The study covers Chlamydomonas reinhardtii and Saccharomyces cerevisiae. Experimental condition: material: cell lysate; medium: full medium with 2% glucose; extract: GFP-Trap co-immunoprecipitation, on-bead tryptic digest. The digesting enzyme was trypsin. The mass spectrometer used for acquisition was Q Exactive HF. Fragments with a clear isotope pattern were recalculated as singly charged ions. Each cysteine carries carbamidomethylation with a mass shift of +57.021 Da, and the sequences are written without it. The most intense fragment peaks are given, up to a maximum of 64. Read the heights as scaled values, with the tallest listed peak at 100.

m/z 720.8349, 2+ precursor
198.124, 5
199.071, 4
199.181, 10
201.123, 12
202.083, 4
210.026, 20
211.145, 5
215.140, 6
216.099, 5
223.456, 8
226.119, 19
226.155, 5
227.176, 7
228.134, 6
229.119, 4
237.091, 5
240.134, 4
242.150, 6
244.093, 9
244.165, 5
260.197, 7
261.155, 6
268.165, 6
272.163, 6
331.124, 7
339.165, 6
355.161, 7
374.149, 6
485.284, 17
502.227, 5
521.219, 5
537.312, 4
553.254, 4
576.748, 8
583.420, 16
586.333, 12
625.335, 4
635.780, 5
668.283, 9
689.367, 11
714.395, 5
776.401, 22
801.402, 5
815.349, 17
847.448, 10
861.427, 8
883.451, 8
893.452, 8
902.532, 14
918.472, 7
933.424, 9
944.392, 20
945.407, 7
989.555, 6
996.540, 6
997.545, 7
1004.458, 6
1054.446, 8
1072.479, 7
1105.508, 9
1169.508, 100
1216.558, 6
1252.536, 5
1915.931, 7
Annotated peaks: 237.091 y2; 374.149 y3; 521.219 y4; 668.283 y5; 815.349 y6; 944.392 y7; 1169.508 y9; 635.780 y10^2; 272.163 b3; 1054.446 y8-H2O; 1105.508 y9-CH4SO; 576.748 y9-NH3^2; 1252.536 y10-H2O; 244.165 a3; 355.161 PQE internal; 502.227 PQEF internal
Sequence: GLTPQEFFFHAM(+15.99)
Confidence: very high
Precursor mass error: +0.6 ppm
Bond coverage: 8 of 11
Peptide ends: one end was not made by the enzyme
Order not fixed by the main ion series: G1-L2, P4-Q5, A11-M12